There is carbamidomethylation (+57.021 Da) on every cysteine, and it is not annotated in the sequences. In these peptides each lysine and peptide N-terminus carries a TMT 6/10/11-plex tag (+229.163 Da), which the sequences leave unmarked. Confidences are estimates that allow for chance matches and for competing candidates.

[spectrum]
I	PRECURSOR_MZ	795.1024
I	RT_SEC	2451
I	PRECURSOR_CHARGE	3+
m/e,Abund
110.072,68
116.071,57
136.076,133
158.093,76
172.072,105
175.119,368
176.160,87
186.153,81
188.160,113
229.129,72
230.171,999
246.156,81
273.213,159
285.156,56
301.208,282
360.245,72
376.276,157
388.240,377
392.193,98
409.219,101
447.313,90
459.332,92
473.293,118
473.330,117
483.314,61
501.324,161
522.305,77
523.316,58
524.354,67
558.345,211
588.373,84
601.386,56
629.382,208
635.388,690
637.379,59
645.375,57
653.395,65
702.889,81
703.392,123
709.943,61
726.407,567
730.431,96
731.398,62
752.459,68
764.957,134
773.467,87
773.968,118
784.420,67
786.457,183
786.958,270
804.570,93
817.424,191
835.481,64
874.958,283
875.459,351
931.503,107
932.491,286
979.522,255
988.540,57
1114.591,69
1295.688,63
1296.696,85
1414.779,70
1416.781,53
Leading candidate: ASIGATSN(+0.98)KDTQDILYAR
Estimated probability: 99%
Mods: deamidation on N8; Calculated mass: 2382.2796 Da; Precursor mass error: +2.4 ppm; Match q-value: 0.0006; Source protein: Citramalyl-CoA lyase, mitochondrial (Clybl, Q8R4N0); Position in protein: 207-224; Observed mass: 2382.285 Da; Stretches of unproven order: S7-N8, T11-D13
Fragment annotation: 136.076 imm Y, 158.093 y1-NH3, 175.119 y1, 229.129 y2-NH3, 230.171 whole tag, 246.156 y2, 273.213 a1, 301.208 b1, 360.245 a2, 388.240 b2, 392.193 y3-NH3, 409.219 y3, 473.293 int. N(+0.98)K, 473.330 a3, 483.314 b3-H2O, 501.324 b3, 522.305 y4, 558.345 b4, 601.386 a5, 629.382 b5, 635.388 y5, 645.375 b9++, 702.889 b10++, 703.392 b10++ iso1, 726.407 y10++, 730.431 b6, 874.958 b13++, 875.459 b13++ iso1, 931.503 b14++, 932.491 b8, 979.522 y8

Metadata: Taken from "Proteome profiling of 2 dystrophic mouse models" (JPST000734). Taxonomy: Mus musculus. Sample conditions: strain: C57BL/6 background; material: tibialis anterior muscle; health: mixed: healthy and Duchenne muscular dystrophy models; time: 80 weeks of age; multiplexed genotypes: wild type, mdx, mdx52 (3 mice each); fraction: IEF fraction 34. Enzymatic digestion was performed using trypsin. The mass spectrometer used was Q Exactive, with HCD as the fragmentation method.